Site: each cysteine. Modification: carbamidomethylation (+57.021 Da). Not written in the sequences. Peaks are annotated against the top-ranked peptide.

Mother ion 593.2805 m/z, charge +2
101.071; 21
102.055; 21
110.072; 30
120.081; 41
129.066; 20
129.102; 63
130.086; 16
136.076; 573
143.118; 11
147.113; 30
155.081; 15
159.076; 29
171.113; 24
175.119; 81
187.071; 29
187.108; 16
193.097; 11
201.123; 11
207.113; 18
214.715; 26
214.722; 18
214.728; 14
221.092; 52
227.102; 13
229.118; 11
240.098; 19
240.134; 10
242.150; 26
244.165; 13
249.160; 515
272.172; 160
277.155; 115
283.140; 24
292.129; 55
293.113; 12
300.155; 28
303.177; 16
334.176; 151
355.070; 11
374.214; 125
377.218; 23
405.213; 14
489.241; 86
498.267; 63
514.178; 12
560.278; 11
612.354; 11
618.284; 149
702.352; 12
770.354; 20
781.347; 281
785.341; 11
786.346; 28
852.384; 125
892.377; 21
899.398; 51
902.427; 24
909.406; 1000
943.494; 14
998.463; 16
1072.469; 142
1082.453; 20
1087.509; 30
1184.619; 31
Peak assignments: 175.119 (y1), 303.177 (y2), 374.214 (y3), 489.241 (y4), 618.284 (y5), 781.347 (y6), 852.384 (y7), 909.406 (y8), 1072.469 (y9), 277.155 (b2), 334.176 (b3), 405.213 (b4), 892.377 (y8-NH3), 249.160 (a2), 377.218 (a4), 129.066 (internal-GA), 159.076 (internal-DA-CO), 187.071 (internal-DA), 193.097 (internal-YG-CO), 221.092 (internal-YG), 292.129 (internal-YGA), 293.113 (internal-YE), 101.071 (immonium Q), 102.055 (immonium E), 136.076 (immonium Y)
Proposed sequence: LYGAYEDAQR [99%]
Modifications: none
Formula: C52H76N14O18
Precursor mass error: +0.2 ppm
Share of listed intensity explained: 79%
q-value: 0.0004
Residues whose order the peaks leave open: none

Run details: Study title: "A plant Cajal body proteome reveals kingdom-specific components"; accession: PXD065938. Organism(s): Nicotiana benthamiana. Sample details: material: leaf; extract: streptavidin-enriched biotinylated proteins; treatment: biotin labelling; method: Q Exactive HF, top7; pooled peak list. The proteins had been digested by trypsin. Multiply charged fragments may be listed at their singly charged m/z, since the data were charge-deconvoluted.